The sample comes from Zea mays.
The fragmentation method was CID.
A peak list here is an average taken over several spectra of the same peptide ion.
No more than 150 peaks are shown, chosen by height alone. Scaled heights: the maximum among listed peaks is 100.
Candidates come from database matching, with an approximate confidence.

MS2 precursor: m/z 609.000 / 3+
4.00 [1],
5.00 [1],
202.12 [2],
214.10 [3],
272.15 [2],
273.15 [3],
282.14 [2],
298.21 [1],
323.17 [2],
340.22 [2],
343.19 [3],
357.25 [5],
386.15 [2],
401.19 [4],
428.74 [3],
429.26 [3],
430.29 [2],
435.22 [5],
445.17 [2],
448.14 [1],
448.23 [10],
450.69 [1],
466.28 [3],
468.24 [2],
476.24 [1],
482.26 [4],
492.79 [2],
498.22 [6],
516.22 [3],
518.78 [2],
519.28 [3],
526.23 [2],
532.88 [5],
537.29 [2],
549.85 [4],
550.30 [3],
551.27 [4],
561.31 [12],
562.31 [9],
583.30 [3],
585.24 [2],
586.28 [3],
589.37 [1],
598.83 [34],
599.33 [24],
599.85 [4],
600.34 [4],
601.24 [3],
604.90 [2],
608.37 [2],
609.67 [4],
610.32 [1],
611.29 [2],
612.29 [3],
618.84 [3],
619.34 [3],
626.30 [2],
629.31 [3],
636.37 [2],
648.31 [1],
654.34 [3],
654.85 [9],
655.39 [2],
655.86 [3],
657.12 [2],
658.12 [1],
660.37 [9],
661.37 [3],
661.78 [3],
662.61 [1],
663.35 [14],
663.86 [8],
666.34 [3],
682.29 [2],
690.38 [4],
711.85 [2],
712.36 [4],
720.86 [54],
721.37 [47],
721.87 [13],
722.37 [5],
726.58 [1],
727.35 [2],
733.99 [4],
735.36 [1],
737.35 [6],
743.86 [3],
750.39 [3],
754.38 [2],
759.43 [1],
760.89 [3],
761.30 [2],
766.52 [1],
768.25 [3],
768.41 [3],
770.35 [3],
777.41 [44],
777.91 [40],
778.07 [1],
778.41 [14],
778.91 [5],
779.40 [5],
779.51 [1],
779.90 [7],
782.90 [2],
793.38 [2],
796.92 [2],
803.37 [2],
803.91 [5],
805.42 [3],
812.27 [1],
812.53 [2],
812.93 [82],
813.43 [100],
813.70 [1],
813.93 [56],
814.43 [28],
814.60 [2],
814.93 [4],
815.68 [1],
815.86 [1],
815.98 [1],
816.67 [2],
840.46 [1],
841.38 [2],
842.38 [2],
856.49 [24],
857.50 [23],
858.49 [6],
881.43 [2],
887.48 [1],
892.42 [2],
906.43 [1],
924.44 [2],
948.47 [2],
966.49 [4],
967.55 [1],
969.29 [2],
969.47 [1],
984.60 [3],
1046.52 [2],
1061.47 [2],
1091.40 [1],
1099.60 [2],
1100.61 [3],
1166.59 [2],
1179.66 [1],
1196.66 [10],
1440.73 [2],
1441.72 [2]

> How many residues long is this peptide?
16 residues long.

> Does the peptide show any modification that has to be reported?
No reportable modification.

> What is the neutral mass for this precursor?
It is 1823.978 Da, since (m/z − 1.00728) × 3 gives that value.

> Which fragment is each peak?
448.23 [y3], 561.31 [y4], 660.37 [y5], 759.43 [y6], 856.49 [y7], 428.74 [y7^2], 984.60 [y8], 492.79 [y8^2], 1099.60 [y9], 550.30 [y9^2], 1196.66 [y10], 598.83 [y10^2], 663.35 [y11^2], 1440.73 [y12], 720.86 [y12^2], 777.41 [y13^2], 812.93 [y14^2], 272.15 [b3], 629.31 [b6], 841.38 [b8], 969.47 [b9], 583.30 [b11^2], 967.55 [y8-NH3], 1179.66 [y10-NH3], 654.34 [y11-H2O^2], 654.85 [y11-NH3^2], 711.85 [y12-H2O^2], 712.36 [y12-NH3^2], 768.41 [y13-H2O^2], 803.91 [y14-H2O^2], 482.26 [b5-H2O], 611.29 [b6-H2O], 476.24 [b9-H2O^2], 298.21 [int(LAL)], 537.29 [int(PDKPV)], 636.37 [int(PDKPVV)], 562.31 [y4+i], 599.33 [y10^2+i], 661.37 [y5+i], 663.86 [y11^2+i], 721.37 [y12^2+i], 721.87 [y12^2+2i], 722.37 [y12^2+3i], 777.91 [y13^2+i], 778.41 [y13^2+2i], 778.91 [y13^2+3i], 813.43 [y14^2+i], 813.93 [y14^2+2i], 814.43 [y14^2+3i], 842.38 [b8+i], 857.50 [y7+i], 858.49 [y7+2i], 1100.61 [y9+i], 1441.72 [y12+i]

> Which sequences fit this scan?
SLALDEPDKPVVLSWR
Conf.: 99%

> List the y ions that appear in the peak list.
y3, y4, y5, y6, y7, y8, y9, y10, y11, y12, y13 and y14.

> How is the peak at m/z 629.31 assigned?
m/z 629.31 represents b6, namely the first 6 residues (SLALDE), charge 1+.

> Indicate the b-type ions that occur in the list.
b3, b6, b8, b9 and b11.